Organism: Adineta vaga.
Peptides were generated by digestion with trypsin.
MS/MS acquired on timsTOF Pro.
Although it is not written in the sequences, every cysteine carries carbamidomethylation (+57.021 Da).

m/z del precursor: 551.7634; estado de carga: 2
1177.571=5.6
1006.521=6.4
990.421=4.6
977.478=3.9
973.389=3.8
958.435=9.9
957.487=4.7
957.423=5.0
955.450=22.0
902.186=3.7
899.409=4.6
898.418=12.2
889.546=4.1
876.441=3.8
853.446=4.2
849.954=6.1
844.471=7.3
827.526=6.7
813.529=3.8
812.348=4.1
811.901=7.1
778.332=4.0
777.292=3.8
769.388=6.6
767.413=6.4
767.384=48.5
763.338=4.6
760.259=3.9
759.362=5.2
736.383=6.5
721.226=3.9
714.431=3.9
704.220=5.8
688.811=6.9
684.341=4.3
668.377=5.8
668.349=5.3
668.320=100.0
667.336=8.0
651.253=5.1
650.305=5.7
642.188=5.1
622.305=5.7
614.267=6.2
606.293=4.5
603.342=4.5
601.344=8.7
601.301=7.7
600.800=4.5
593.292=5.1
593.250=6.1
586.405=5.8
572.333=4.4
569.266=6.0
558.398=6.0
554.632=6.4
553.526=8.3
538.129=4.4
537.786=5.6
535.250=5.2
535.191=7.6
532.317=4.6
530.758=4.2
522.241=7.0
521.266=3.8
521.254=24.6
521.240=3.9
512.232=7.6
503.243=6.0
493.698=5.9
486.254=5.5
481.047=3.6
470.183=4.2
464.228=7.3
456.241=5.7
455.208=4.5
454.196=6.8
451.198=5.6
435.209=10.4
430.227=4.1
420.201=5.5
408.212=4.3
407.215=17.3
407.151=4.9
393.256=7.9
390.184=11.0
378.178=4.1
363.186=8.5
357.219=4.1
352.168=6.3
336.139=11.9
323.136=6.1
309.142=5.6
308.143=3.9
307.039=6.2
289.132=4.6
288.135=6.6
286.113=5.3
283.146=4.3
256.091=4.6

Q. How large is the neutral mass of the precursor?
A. First m/z − 1.00728, then × 2: 1101.512 Da.

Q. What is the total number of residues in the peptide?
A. Number of residues: 10.

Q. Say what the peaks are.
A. 407.22 (y_3), 464.23 (y_4), 521.25 (y_5), 668.32 (y_6), 767.38 (y_7), 898.42 (y_8), 955.45 (y_9), 336.14 (b_3), 435.21 (b_4), 289.13 (y_2-NH3), 390.18 (y_3-NH3), 503.24 (y_5-H2O), 650.31 (y_6-H2O), 308.14 (a_3)

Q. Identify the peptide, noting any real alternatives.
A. FGMVFGGTMR 99%

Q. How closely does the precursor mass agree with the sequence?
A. Error in ppm: +2.1 (calculated m/z 551.7623).

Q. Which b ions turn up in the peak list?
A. b3 and b4.

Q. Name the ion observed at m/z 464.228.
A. That peak, m/z 464.228, is y_4: the last 4 residues (GTMR), charge 1+.

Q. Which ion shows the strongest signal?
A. The ion observed at m/z 668.320 is y_6. It represents the last 6 residues (FGGTMR), charge 1+.